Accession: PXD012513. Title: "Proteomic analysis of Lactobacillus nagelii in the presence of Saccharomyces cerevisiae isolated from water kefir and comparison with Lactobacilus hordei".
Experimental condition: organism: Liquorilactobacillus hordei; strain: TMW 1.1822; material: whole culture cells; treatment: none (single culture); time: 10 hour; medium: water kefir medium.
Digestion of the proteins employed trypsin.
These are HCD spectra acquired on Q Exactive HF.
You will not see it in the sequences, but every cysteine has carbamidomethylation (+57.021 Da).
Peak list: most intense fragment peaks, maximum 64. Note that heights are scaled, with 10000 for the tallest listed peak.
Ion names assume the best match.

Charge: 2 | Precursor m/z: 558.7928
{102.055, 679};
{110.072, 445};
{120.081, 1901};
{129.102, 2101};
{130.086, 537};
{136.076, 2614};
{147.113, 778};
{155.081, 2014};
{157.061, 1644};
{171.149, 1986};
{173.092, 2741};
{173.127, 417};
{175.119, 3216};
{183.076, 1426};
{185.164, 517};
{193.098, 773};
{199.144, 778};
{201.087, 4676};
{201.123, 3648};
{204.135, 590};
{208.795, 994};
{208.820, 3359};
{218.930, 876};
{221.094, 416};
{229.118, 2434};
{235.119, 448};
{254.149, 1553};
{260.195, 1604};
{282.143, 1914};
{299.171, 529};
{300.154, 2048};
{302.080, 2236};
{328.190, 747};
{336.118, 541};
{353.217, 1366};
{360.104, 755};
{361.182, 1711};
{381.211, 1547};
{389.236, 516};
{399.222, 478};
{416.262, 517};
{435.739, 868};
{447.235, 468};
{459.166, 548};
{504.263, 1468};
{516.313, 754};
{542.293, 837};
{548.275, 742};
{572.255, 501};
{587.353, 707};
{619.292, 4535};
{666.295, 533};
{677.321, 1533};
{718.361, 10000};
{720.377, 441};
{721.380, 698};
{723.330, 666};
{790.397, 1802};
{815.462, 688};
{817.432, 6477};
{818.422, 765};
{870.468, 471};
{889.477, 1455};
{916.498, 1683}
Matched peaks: 147.113: y1+, 260.195: y2+, 389.236: y3+, 504.263: y4+, 619.292: y5+, 718.361: y6+, 817.432: y7+, 916.498: y8+, 201.087: b2+, 300.154: b3+, 399.222: b4+, 129.102: y1-H2O+, 130.086: y1-NH3+, 183.076: b2-H2O+, 282.143: b3-H2O+, 381.211: b4-H2O+, 102.055: a1+, 173.092: a2+, 171.149: internal-VV-CO, 199.144: internal-VV, 360.104: internal-DDE
First choice: EAVVVDDEIK, 0.99
Error: +0.0 ppm
Explained intensity: 49%
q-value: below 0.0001
Protein match: Dihydrolipoamide acetyltransferase component of pyruvate dehydrogenase complex (BSQ49_00275, A0A3Q8C899)
Location: 393-402
Measured neutral mass: 1115.571 Da